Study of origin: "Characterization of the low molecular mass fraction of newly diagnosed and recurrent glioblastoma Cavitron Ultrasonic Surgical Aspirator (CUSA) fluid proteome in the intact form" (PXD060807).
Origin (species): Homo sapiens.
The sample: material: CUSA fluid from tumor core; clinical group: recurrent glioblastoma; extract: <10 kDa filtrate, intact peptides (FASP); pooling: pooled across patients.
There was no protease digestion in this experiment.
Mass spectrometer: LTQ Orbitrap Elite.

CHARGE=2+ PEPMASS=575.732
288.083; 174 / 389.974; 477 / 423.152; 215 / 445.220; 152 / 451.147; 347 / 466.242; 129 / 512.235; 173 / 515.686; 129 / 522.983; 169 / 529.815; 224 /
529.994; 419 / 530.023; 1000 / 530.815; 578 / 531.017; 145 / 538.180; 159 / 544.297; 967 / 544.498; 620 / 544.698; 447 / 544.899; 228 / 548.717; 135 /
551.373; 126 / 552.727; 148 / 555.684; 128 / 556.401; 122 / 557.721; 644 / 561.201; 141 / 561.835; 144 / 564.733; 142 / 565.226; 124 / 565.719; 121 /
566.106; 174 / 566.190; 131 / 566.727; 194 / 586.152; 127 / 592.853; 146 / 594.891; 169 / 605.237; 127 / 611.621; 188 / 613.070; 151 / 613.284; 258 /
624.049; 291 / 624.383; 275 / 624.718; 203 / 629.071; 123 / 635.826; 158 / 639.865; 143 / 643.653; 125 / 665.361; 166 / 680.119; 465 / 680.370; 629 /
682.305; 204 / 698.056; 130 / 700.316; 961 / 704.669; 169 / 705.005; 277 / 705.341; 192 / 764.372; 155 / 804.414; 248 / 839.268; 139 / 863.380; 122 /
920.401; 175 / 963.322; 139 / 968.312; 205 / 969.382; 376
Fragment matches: 512.235 is y4, 613.284 is y5 +T, 700.316 is y6 +S, 863.380 is y7 +Y, 920.401 is y8 +G, 288.083 is b3 +DDG, 451.147 is b4 +Y, 538.180 is b5 +S, 969.382 is b9, 682.305 is y6-18, 423.152 is a4, 566.727 is precursor-18^2
Proposed sequence: DDGYSTKDSY
Reliability: very high
Alternatives: none in contention
Mods: none; Monoisotopic mass: 1149.4462 Da; Cleavages seen: 6 of 9; Observed mass: 1149.449 Da